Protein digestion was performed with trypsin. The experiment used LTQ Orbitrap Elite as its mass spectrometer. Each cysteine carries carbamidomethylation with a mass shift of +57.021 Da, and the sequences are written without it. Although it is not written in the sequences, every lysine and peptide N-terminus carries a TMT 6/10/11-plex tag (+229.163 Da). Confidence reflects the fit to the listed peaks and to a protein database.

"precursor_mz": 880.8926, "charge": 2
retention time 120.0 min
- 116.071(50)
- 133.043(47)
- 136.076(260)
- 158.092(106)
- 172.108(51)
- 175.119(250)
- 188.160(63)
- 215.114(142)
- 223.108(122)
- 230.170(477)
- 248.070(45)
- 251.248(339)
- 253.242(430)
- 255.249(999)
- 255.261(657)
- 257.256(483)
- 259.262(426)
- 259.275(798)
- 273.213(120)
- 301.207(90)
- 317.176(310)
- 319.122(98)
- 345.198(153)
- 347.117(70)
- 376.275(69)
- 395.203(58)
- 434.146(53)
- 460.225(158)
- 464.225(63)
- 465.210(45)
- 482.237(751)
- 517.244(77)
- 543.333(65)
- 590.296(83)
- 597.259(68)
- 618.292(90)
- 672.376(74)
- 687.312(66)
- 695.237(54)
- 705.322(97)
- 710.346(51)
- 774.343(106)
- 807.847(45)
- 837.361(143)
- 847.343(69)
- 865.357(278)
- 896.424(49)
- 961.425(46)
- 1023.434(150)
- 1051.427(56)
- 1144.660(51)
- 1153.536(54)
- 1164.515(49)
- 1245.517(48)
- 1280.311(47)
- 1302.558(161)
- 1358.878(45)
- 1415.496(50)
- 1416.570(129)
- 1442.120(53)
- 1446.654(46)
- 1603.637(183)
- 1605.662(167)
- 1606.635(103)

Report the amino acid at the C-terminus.
Arginine, written R.

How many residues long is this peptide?
Number of residues: 13.

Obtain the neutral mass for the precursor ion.
1759.771 Da, where the mass equals 2 times (m/z − 1.00728).

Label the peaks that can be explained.
133.04 → immonium C(cam)
136.08 → immonium Y
158.09 → y1-NH3
175.12 → y1
215.11 → y2-NH3
230.17 → tag ion
345.20 → b1
395.20 → y3
434.15 → int. SCW
460.23 → b2
464.23 → y4-H2O
465.21 → y4-NH3
482.24 → y4
517.24 → b3
590.30 → a4
597.26 → y5
618.29 → b4
687.31 → b5-H2O
705.32 → b5
710.35 → y6
837.36 → a6
847.34 → b6-H2O
865.36 → b6
896.42 → y7
1023.43 → a7
1051.43 → b7
1164.52 → b8
1416.57 → y12

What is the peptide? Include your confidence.
  DDGTSCWLDSYGR	firm

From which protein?
Uncharacterized protein (MGAL_10B046480, A0A8B6CMS1), residues 82 to 94; it is shared, with other genes numbering 2.

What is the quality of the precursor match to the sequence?
We calculate m/z 880.8910, so the error is +1.8 ppm.

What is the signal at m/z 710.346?
For m/z 710.346, the assignment is y6: the last 6 residues (LDSYGR), charge 1+.

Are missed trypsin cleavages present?
No.